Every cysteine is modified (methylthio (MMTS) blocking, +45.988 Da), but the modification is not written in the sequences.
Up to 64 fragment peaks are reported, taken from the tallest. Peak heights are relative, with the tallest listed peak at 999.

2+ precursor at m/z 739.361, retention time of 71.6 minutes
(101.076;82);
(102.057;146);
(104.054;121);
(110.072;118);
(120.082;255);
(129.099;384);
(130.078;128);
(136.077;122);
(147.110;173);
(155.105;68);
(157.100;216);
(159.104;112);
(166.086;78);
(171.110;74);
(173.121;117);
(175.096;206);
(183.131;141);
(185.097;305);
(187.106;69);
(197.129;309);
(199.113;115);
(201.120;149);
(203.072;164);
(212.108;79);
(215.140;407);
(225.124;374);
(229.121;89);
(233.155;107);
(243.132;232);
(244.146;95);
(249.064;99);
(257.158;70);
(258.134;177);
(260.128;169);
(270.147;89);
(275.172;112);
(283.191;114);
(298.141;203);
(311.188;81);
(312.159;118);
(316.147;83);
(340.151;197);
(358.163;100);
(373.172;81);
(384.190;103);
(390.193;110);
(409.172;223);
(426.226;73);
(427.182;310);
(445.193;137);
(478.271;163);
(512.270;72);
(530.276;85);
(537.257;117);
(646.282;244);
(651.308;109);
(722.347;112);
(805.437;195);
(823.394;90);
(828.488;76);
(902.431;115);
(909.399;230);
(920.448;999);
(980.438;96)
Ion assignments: 147.11 [y1], 275.17 [y2], 390.19 [y3], 537.26 [y4], 651.31 [y5], 722.35 [y6], 823.39 [y7], 920.45 [y8], 243.13 [b2], 358.16 [b3], 445.19 [b4], 373.17 [y3-NH3], 902.43 [y8-H2O], 225.12 [b2-H2O], 340.15 [b3-H2O], 427.18 [b4-H2O], 102.06 [a1], 215.14 [a2], 270.15 [internal-PTA], 298.14 [internal-LDS-H2O], 316.15 [internal-LDS], 384.19 [internal-PTAN], 646.28 [internal-PTANFD], 120.08 [F immonium]
Best hit: ELDSLPTANFDQK
Posterior probability: 99%
Close rivals: none close
Elemental formula: C64H100N16O24; Calculated monoisotopic mass: 1476.7096 Da; Bond coverage: 11 of 12; From protein: Chaperonin-60kD, ch60 (LOC102582102, M1CL95); Position in protein: 456-468; Order not fixed by the main ion series: E1-L2

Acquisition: Taxonomy: Solanum tuberosum. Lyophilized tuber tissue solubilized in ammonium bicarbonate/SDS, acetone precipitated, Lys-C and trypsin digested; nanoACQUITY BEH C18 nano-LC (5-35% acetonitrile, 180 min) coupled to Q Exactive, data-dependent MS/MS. The sample: material: tuber tissue. Proteolysis: trypsin. Analysis was carried out on Q Exactive.